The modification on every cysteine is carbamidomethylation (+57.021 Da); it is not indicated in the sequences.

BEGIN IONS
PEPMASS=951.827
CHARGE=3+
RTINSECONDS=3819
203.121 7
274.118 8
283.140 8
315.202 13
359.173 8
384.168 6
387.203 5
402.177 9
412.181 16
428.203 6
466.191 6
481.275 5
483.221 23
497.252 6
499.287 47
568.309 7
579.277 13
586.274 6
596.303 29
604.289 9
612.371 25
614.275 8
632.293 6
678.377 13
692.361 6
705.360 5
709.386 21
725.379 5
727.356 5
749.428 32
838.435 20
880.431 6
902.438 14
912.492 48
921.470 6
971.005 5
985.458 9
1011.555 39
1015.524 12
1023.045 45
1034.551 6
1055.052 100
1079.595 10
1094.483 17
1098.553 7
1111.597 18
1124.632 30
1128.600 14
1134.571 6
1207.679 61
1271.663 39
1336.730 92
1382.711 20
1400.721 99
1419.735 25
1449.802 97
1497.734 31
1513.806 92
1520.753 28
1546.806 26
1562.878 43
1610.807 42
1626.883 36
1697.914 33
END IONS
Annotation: a2 = 203.121 | int. SW = 274.118 | int. PAN = 283.140 | y3 = 315.202 | b3 = 359.173 | int. QSW-H2O = 384.168 | int. SWL = 387.203 | int. QSW = 402.177 | int. PANE = 412.181 | y5-H2O = 481.275 | int. PANEA = 483.221 | y5 = 499.287 | int. PANEAL = 596.303 | a5 = 604.289 | y6 = 612.371 | b5-H2O = 614.275 | b5 = 632.293 | y12-NH3^2 = 692.361 | b6-H2O = 727.356 | y7 = 749.428 | y8 = 912.492 | y17^2 = 971.005 | y9 = 1011.555 | y19^2 = 1055.052 | y20-CH4SO^2 = 1079.595 | y20^2 = 1111.597 | y10 = 1124.632 | y11-CH4SO = 1207.679 | y11 = 1271.663 | y12-CH4SO = 1336.730 | y12-H2O = 1382.711 | y12 = 1400.721 | y13-CH4SO = 1449.802 | y13 = 1513.806 | y14 = 1626.883 | y15 = 1697.914
Suggested sequence: VMQSWLPANEALLEM(+15.99)IVYHLPSPAK
Probability: 0.99
Elemental formula: C131H205N31O36S2; Calculated monoisotopic mass: 2852.4605 Da; Protein match: Elongation factor Tu, chloroplastic (PPAR00522_LOCUS3207, A0A6U0UDS7); Position in protein: 323-347; Measured neutral mass: 2852.459 Da; Residues whose order the peaks leave open: V1-Q3, S4-W5, P7-A8, N9-E10, P21-S22, P23-K25

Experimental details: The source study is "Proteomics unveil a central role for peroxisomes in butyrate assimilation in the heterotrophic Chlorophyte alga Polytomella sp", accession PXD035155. The sample was prepared from Polytomella sp. SAG 198.80. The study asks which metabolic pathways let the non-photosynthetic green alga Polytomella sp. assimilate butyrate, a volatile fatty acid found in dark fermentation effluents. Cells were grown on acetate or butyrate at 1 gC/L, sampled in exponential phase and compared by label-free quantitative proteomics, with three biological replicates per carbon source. Conditions of this sample: strain: SAG 198.80; material: cells; medium: HBP medium with butyrate (1 gC/L); time: exponential growth phase. Proteolytic enzyme: trypsin. The instrument was Q Exactive HF.